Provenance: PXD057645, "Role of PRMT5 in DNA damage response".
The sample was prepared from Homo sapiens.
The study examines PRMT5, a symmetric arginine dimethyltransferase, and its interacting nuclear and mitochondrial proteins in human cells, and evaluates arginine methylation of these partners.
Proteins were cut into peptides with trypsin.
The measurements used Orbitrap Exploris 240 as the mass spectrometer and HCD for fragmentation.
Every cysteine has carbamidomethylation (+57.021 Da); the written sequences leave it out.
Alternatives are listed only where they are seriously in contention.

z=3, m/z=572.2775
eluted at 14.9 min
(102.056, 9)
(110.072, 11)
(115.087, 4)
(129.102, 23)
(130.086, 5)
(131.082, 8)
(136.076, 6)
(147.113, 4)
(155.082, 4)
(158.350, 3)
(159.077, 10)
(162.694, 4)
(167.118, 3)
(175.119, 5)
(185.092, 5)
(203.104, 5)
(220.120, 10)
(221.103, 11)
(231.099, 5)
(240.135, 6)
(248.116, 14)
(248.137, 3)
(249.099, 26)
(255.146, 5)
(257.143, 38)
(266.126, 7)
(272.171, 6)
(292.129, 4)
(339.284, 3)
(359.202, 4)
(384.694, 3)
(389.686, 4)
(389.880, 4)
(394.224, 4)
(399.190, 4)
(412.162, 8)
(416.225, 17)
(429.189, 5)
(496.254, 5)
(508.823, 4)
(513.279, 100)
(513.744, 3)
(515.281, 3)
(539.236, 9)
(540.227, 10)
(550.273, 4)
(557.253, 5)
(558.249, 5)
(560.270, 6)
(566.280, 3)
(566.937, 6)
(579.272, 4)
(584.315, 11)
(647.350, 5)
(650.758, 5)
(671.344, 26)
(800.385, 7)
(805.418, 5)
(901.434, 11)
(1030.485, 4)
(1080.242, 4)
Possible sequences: {"QHYQKETESAPGSPR": "secure, 99%"}
Calculated monoisotopic mass: 1713.8071 Da | Mass error: +2.1 ppm | Bond coverage: 13 of 14 | Protein match: La-related protein 1 (LARP1, Q6PKG0) | Residues: 509-523 | Taxon: Homo sapiens | Observed mass: 1713.811 Da
Assignments: 102.056 imm(E) | 110.072 imm(H) | 131.082 internal SA-CO | 136.076 imm(Y) | 155.082 internal PG | 159.077 internal SA | 175.119 y1 | 185.092 internal SP | 203.104 internal ET-CO | 231.099 internal ET | 248.116 b2-H2O | 248.137 y5-H2O++ | 249.099 b2-NH3 | 255.146 y2-NH3 | 257.143 y5++ | 266.126 b2 | 272.171 y2 | 292.129 internal YQ | 359.202 y3 | 399.190 b6-NH3++ | 412.162 b3-NH3 | 416.225 y4 | 429.189 b3 | 496.254 y5-NH3 | 513.279 y5 | 513.744 b8-H2O++ | 539.236 b4-H2O | 540.227 b4-NH3 | 557.253 b4 | 566.280 parent-H2O+++ | 584.315 y6 | 671.344 y7 | 800.385 y8 | 901.434 y9 | 1030.485 y10